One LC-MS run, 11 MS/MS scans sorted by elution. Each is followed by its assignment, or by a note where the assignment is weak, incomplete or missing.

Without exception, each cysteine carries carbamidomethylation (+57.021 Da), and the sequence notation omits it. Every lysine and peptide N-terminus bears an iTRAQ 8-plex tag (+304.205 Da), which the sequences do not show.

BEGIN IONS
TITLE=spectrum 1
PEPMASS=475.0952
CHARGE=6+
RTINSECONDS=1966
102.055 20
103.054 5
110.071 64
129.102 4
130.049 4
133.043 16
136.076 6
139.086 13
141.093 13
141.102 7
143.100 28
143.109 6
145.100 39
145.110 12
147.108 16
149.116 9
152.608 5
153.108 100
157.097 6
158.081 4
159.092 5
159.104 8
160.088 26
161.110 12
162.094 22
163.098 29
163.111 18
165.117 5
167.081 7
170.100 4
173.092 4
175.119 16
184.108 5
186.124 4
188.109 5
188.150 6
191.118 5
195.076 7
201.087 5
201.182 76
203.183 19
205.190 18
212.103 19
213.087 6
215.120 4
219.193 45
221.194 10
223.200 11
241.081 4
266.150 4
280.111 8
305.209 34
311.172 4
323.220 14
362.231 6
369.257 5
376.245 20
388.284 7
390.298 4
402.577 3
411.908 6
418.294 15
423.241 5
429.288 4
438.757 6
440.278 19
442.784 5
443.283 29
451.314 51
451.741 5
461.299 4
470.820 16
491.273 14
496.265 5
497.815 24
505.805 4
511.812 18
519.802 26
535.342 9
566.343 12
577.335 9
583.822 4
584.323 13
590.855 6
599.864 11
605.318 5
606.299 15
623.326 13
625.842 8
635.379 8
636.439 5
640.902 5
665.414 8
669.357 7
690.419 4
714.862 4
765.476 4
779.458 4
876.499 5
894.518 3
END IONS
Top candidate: ADDKETCFAEEGKK picked at isotope +1 (confidence 0.99)
Cleavages seen: 11 of 13; Neutral mass: 2844.528 Da (M+1 peak); Order taken from the database: T6-C7, G12-K13
Peak identities: 102.055 [imm. E], 133.043 [imm. C(cam)], 305.209 [tag ion], 376.245 [b1], 451.314 [y1], 470.820 [y3²⁺], 491.273 [b2], 519.802 [b4²⁺], 535.342 [y4²⁺], 584.323 [b5²⁺], 590.855 [y5-H2O²⁺], 599.864 [y5²⁺], 606.299 [b3], 625.842 [b6-H2O²⁺], 635.379 [y6²⁺], 714.862 [b7²⁺]

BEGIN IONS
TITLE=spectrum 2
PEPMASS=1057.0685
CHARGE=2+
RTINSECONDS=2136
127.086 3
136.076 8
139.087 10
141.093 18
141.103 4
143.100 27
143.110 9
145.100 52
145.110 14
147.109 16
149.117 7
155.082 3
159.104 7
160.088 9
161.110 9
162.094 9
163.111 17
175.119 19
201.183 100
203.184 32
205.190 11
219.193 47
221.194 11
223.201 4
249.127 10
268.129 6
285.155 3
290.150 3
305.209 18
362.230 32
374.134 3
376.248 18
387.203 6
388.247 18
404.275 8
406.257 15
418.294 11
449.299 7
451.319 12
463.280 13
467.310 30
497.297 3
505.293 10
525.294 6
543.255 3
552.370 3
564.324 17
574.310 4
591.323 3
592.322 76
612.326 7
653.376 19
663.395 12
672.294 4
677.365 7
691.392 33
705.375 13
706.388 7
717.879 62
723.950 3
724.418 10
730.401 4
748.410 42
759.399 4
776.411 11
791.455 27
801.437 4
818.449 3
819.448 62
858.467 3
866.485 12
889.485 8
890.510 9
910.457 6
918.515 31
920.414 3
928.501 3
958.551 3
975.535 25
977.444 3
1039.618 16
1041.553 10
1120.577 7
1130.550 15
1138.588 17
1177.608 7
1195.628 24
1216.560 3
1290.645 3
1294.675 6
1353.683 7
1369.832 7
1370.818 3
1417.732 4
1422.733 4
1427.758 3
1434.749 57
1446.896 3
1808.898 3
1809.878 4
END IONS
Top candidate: unassigned
Neutral mass: 2112.122 Da

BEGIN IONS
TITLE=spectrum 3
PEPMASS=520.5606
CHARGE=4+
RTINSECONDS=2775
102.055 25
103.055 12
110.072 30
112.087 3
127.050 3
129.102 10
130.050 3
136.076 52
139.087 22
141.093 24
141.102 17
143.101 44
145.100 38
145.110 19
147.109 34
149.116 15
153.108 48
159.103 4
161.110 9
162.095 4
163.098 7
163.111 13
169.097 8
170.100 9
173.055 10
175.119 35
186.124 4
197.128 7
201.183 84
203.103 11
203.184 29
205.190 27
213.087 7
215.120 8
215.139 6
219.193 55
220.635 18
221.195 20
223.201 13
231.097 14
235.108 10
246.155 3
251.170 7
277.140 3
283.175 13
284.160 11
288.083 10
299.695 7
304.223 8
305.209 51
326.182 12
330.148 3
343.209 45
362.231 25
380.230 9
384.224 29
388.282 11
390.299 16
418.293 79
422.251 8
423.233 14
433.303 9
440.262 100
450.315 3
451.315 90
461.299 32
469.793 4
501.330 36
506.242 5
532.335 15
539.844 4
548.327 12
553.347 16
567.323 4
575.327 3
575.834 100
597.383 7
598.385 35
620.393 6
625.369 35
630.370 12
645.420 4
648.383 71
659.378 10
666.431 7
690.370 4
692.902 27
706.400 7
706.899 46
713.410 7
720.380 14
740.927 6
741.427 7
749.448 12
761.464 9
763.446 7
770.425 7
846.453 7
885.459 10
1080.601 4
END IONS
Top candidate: GVALHRPDVYLLPPAR picked at isotope +1 (confidence 0.99)
Cleavages seen: 13 of 15; Neutral mass: 2078.213 Da (M+1 peak); Order taken from the database: H5-R6, P7-D8
Peak identities: 110.072 [imm. H], 112.087 [imm. R-NH3], 136.076 [imm. Y], 175.119 [y1], 220.635 [y4²⁺], 246.155 [y2], 326.182 [y3-NH3], 343.209 [y3], 362.231 [b1], 384.224 [b8³⁺], 422.251 [y4-H2O], 423.233 [y4-NH3], 433.303 [a2], 440.262 [y4], 461.299 [b2], 469.793 [b6²⁺], 506.242 [internal HRPD], 532.335 [b3], 553.347 [y5], 567.323 [b8-NH3²⁺], 575.834 [b8²⁺], 625.369 [b9²⁺], 645.420 [b4], 666.431 [y6], 706.899 [b10²⁺], 763.446 [b11²⁺]

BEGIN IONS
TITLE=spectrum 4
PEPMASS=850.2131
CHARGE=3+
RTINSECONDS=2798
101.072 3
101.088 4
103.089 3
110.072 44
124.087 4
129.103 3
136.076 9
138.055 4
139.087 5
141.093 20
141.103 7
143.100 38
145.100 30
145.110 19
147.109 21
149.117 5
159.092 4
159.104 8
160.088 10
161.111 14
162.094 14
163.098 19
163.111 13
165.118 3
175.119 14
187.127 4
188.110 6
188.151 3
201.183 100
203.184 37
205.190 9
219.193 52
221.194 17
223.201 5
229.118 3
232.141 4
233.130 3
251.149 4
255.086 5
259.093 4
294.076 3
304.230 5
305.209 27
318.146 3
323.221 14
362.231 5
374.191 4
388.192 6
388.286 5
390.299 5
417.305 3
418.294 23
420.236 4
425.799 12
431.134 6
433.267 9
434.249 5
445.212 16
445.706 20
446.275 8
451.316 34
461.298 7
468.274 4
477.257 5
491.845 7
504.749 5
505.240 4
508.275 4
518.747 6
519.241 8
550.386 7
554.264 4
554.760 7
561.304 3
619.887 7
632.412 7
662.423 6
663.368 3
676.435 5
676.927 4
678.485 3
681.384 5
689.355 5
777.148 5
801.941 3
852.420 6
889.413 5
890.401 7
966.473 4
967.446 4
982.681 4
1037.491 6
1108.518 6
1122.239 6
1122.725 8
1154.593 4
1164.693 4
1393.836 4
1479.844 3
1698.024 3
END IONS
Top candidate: LKPYGALVDKVK picked at isotope +1 (confidence 0.80)
Neutral mass: 2547.617 Da (M+1 peak)
Peak identities: 136.076 [imm. Y], 305.209 [tag ion], 390.299 [a1], 418.294 [b1], 425.799 [b2²⁺], 451.316 [y1], 491.845 [y3²⁺], 550.386 [y2], 619.887 [b6²⁺], 676.435 [b7²⁺], 982.681 [y3], 1698.024 [y10]

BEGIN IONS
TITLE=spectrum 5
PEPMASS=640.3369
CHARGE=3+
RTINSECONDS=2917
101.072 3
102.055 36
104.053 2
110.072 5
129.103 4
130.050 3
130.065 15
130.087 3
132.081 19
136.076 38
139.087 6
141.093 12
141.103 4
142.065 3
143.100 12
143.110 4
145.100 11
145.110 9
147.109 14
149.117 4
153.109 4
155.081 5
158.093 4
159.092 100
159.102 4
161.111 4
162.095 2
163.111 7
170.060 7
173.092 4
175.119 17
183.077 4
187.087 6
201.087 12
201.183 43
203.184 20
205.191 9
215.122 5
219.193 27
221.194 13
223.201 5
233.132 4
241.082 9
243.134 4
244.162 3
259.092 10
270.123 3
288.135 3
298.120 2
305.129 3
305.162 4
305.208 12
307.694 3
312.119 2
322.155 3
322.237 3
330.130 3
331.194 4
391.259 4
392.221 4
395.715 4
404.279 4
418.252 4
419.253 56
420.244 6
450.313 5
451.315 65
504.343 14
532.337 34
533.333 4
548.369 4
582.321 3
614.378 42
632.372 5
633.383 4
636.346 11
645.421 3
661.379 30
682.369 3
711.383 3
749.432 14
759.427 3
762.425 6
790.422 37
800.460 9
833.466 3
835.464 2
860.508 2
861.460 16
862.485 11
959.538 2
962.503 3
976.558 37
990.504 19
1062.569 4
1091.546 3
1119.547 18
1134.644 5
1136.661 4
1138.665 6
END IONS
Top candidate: NLQ[+0.9840]EAEEWYK (confidence 0.99)
Cleavages seen: 9 of 9; Neutral mass: 1917.989 Da; Order taken from the database: none
Peak identities: 102.055 [imm. E], 136.076 [imm. Y], 159.092 [imm. W], 173.092 [internal EA-CO], 183.077 [internal EA-H2O], 201.087 [internal EA], 241.082 [internal Q[+0.9840]E-H2O], 243.134 [internal LQ[+0.9840]], 259.092 [internal Q[+0.9840]E], 307.694 [y2²⁺], 312.119 [internal Q[+0.9840]EA-H2O], 330.130 [internal Q[+0.9840]EA], 391.259 [a1], 392.221 [y3-NH3²⁺], 419.253 [b1], 451.315 [y1], 504.343 [a2], 532.337 [b2], 614.378 [y2], 633.383 [a3], 661.379 [b3], 762.425 [a4], 790.422 [b4], 800.460 [y3], 833.466 [a5], 861.460 [b5], 962.503 [a6], 990.504 [b6], 1091.546 [a7], 1119.547 [b7]

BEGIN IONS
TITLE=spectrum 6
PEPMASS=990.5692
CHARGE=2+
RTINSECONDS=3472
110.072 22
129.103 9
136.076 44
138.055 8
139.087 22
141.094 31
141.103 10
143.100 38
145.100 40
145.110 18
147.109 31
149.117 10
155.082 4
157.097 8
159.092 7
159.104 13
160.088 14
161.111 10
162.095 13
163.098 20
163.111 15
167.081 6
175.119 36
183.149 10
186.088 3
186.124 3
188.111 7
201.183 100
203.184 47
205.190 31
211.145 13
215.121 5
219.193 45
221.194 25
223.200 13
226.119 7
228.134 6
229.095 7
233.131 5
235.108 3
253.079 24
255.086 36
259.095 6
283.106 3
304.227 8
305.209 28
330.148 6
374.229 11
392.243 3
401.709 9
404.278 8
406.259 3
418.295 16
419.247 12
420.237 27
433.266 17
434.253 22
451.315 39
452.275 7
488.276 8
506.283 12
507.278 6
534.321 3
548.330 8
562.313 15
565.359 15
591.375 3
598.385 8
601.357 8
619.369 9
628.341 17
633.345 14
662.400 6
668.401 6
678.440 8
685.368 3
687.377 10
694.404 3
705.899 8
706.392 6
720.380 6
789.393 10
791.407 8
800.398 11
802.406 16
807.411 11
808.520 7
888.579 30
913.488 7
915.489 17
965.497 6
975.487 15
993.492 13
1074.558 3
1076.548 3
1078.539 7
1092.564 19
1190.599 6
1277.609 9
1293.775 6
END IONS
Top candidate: Q[+0.9840]QASSWVPLLNK (confidence 0.90); alternatively QQ[+0.9840]ASSWVPLLNK (confidence 0.05)
The fragments leave the site open.
Cleavages seen: 10 of 11; Neutral mass: 1979.124 Da; Order taken from the database: P8-L9
Peak identities (top candidate): 159.092 [imm. W], 305.209 [tag ion], 406.259 [a1], 434.253 [b1], 451.315 [y1], 534.321 [a2], 548.330 [y2-NH3], 562.313 [b2], 565.359 [y2], 633.345 [b3], 678.440 [y3], 720.380 [b4], 789.393 [b5-H2O], 807.411 [b5], 888.579 [y5], 965.497 [a6], 975.487 [b6-H2O], 993.492 [b6], 1074.558 [b7-H2O], 1092.564 [b7]

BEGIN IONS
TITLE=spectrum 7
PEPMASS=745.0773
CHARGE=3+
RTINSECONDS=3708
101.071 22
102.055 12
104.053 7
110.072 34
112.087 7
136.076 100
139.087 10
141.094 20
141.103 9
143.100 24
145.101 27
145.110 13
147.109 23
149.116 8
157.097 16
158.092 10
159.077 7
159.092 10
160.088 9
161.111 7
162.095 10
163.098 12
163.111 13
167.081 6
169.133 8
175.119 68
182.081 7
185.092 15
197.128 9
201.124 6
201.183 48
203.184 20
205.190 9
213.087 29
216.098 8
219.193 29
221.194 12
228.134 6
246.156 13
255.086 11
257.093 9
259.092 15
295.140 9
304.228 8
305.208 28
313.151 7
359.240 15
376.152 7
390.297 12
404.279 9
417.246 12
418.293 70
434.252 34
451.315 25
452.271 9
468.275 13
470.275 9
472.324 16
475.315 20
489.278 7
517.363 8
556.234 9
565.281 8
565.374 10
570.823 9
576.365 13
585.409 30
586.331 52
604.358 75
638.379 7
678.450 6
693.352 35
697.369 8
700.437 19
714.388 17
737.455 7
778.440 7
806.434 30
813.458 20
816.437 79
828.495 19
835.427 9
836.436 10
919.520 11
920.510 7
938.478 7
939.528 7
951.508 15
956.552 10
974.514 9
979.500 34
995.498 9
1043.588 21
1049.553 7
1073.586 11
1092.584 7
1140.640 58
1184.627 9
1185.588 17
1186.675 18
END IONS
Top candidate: LGEPDYIPSQQDILLAR picked at isotope +1 (confidence 0.99)
Cleavages seen: 15 of 16; Neutral mass: 2232.210 Da (M+1 peak); Order taken from the database: P4-D5
Peak identities: 101.071 [imm. Q], 102.055 [imm. E], 112.087 [imm. R-NH3], 136.076 [imm. Y], 157.097 [internal PS-CO], 158.092 [y1-NH3], 167.081 [internal PS-H2O], 175.119 [y1], 185.092 [internal PS], 213.087 [internal PD], 216.098 [internal SQ], 246.156 [y2], 295.140 [internal PSQ-H2O], 313.151 [internal PSQ], 359.240 [y3], 376.152 [internal PDY], 390.297 [a1], 418.293 [b1], 472.324 [y4], 475.315 [b2], 556.234 [internal PSQQD], 570.823 [y10²⁺], 576.365 [a3], 585.409 [y5], 604.358 [b3], 700.437 [y6], 806.434 [y14-NH3²⁺], 816.437 [b5], 828.495 [y7], 939.528 [y8-NH3], 951.508 [a6], 956.552 [y8], 979.500 [b6], 1043.588 [y9], 1092.584 [b7], 1140.640 [y10]

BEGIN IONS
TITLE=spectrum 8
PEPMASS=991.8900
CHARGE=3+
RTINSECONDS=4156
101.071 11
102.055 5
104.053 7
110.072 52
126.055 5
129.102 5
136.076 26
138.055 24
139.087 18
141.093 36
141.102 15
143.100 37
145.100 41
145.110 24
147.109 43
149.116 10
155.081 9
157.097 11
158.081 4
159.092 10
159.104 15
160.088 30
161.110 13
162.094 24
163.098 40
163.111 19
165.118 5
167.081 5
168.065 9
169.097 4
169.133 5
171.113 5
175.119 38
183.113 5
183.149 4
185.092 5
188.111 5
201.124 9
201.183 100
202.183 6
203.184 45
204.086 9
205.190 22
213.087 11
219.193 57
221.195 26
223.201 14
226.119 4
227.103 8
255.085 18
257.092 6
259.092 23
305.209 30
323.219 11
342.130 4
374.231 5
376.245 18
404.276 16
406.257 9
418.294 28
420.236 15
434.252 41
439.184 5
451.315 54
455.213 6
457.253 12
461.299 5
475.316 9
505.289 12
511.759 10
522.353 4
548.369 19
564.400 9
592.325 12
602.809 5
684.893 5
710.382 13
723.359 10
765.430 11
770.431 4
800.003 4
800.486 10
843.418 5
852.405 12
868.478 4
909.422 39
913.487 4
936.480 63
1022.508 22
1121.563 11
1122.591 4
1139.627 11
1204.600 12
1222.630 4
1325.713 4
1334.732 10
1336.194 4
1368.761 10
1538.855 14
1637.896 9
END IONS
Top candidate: EASMEGIVTIVGLKPETTYAVR picked at isotope +1 (confidence 0.99)
Cleavages seen: 14 of 21; Neutral mass: 2972.648 Da (M+1 peak); Order taken from the database: I10-V11, G12-L13, P15-E16, T17-V21
Peak identities: 102.055 [imm. E], 104.053 [imm. M], 136.076 [imm. Y], 175.119 [y1], 305.209 [tag ion], 406.257 [a1], 434.252 [b1], 505.289 [b2], 592.325 [b3], 684.893 [y9²⁺], 710.382 [y6], 723.359 [b4], 852.405 [b5], 909.422 [b6], 936.480 [y8], 1022.508 [b7], 1121.563 [b8], 1204.600 [b9-H2O], 1222.630 [b9], 1368.761 [y9], 1538.855 [y11]

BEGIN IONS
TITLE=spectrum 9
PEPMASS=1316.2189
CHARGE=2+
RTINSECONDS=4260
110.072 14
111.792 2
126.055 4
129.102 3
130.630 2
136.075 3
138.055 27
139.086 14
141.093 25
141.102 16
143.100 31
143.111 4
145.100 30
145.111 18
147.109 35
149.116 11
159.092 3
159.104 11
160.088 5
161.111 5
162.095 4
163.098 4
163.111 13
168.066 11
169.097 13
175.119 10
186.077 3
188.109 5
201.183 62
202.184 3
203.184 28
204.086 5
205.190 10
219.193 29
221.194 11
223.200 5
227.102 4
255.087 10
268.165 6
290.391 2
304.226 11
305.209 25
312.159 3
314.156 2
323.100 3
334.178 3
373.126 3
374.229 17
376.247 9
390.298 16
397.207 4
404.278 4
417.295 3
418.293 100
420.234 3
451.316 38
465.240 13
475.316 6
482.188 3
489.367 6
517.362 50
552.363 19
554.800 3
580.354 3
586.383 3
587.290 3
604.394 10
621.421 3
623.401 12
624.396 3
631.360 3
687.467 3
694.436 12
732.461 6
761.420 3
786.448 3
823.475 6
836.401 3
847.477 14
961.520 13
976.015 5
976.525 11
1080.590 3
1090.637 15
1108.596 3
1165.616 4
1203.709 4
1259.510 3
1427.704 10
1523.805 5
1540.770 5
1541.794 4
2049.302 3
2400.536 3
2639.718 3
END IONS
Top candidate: LVSQDNFGFDLPAVEAATK picked at isotope +1 (confidence 0.99)
Cleavages seen: 15 of 18; Neutral mass: 2630.423 Da (M+1 peak); Order taken from the database: F9-D10, P12-V14
Peak identities: 268.165 [internal PAV], 305.209 [tag ion], 390.298 [a1], 397.207 [internal DLPA], 418.293 [b1], 451.316 [y1], 489.367 [a2], 517.362 [b2], 552.363 [y2], 586.383 [b3-H2O], 604.394 [b3], 623.401 [y3], 694.436 [y4], 732.461 [b4], 823.475 [y5], 847.477 [b5], 961.520 [b6], 1080.590 [a7], 1090.637 [y8], 1108.596 [b7], 1165.616 [b8], 1203.709 [y9], 1427.704 [b10], 1540.770 [b11]

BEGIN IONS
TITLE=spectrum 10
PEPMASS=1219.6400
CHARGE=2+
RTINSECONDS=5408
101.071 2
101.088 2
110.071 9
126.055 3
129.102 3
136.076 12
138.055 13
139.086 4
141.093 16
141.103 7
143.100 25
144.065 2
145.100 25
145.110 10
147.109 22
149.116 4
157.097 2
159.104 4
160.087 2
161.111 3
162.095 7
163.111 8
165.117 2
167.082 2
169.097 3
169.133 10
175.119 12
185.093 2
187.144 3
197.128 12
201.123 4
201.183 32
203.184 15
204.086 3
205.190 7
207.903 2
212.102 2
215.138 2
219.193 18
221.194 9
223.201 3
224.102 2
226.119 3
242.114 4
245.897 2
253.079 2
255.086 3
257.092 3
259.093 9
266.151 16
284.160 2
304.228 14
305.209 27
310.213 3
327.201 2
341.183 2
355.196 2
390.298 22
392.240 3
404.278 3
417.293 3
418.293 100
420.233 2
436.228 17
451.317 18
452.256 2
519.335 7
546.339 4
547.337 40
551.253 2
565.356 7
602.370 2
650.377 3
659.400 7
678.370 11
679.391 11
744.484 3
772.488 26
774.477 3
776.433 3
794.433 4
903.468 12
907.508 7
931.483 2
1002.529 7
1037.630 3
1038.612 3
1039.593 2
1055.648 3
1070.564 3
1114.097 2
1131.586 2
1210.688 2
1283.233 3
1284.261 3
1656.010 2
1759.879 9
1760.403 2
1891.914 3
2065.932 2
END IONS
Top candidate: LEMPSSLMLEVPALADFNR picked at isotope +1 (confidence 0.99)
Cleavages seen: 9 of 18; Neutral mass: 2437.265 Da (M+1 peak); Order taken from the database: P4-L9, P12-A15, F17-N18
Peak identities: 175.119 [y1], 305.209 [tag ion], 390.298 [a1], 418.293 [b1], 436.228 [y3], 519.335 [a2], 547.337 [b2], 551.253 [y4], 650.377 [a3], 678.370 [b3], 903.468 [y8], 931.483 [b6-H2O], 1002.529 [y9], 1131.586 [y10], 1759.879 [y16]

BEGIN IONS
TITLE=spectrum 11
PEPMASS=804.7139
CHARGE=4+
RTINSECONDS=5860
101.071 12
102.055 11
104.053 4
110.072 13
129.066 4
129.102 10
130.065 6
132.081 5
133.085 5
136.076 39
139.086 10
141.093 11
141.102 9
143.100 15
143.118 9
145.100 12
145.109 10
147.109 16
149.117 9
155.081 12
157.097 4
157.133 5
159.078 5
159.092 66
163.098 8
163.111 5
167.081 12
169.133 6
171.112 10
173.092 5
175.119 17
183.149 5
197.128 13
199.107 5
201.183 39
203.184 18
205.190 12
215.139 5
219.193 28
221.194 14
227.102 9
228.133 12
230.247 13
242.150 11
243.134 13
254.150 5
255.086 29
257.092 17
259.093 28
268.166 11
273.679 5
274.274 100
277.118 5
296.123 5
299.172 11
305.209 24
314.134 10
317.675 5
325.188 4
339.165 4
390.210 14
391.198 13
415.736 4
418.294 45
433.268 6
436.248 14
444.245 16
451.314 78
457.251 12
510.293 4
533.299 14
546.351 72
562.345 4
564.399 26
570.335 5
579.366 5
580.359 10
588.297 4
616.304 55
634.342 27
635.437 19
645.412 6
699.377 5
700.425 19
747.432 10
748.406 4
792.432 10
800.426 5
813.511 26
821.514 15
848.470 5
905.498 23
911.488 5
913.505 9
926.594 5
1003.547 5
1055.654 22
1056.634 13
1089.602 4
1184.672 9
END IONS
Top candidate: LQPGLLEPSELQGLGALEATAWALK picked at isotope +2 (confidence 0.90)
Cleavages seen: 9 of 24; Neutral mass: 3214.826 Da (M+2 peak); Order taken from the database: P3-G4, E7-A21
Peak identities: 101.071 [imm. Q], 102.055 [imm. E], 159.092 [imm. W], 228.133 [internal GLG], 242.150 [internal LGA], 268.166 [internal PGL], 296.123 [internal EPS-H2O], 299.172 [internal LQG], 305.209 [tag ion], 314.134 [internal EPS], 418.294 [b1], 451.314 [y1], 510.293 [internal PGLLE], 546.351 [b2], 564.399 [y2], 635.437 [y3], 700.425 [b4], 813.511 [b5], 821.514 [y4], 926.594 [b6]

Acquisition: Species of origin: Homo sapiens. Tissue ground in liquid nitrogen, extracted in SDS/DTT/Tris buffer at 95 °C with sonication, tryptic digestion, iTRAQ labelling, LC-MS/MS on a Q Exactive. Experimental condition: material: uterosacral ligament connective tissue. Proteolysis: trypsin. Instrument of acquisition: Q Exactive.